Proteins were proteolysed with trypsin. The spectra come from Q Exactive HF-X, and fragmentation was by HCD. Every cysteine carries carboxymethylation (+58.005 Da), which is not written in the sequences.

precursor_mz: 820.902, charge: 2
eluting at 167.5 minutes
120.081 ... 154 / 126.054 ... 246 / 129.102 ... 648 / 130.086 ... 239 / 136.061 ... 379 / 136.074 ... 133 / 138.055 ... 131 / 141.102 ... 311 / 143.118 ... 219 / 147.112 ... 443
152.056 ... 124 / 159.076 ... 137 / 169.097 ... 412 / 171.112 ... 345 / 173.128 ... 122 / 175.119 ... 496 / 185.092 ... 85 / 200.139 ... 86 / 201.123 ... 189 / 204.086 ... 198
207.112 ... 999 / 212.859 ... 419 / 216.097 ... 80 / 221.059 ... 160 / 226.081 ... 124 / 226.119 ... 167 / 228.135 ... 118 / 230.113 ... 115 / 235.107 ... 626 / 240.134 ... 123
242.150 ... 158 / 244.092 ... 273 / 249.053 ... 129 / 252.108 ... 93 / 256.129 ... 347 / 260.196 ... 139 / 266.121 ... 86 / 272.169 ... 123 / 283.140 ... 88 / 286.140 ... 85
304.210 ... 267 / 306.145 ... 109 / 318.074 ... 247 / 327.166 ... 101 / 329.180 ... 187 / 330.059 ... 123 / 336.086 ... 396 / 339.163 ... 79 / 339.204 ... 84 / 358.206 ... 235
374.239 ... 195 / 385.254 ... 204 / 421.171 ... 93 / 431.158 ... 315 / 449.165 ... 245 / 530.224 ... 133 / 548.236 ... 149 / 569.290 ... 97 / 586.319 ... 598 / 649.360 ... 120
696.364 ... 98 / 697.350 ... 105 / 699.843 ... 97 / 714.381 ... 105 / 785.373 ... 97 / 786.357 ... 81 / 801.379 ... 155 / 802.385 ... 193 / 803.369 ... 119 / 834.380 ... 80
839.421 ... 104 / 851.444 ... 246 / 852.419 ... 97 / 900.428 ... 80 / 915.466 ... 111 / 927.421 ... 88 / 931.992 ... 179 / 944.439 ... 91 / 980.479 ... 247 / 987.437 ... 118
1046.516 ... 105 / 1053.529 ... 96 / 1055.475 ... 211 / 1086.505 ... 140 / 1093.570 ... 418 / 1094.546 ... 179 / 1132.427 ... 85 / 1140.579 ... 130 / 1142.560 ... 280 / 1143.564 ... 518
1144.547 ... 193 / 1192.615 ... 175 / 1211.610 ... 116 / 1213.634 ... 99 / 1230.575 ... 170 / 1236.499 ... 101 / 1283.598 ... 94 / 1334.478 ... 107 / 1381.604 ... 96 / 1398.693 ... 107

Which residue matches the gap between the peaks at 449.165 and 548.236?
gap=99.071; residue=valine (V); residue mass=99.068

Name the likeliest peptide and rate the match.
SCSLVLEHQPDNIK
Chance of being right: 0.99

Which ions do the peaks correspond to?
y1-H2O: 129.102
y1-NH3: 130.086
y1: 147.112
a2: 221.059
b2: 249.053
y2: 260.196
b3-H2O: 318.074
b3: 336.086
y3: 374.239
a4: 421.171
b4-H2O: 431.158
b4: 449.165
b5-H2O: 530.224
b5: 548.236
y5-NH3: 569.290
y5: 586.319
y6-H2O: 696.364
y6-NH3: 697.350
y6: 714.381
y7: 851.444
b8: 927.421
y8: 980.479
b9: 1055.475
y9: 1093.570
b12: 1381.604

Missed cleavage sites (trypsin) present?
None present.

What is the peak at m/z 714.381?
The ion at m/z 714.381 is y6, corresponding to the last 6 residues (QPDNIK), charge 1+.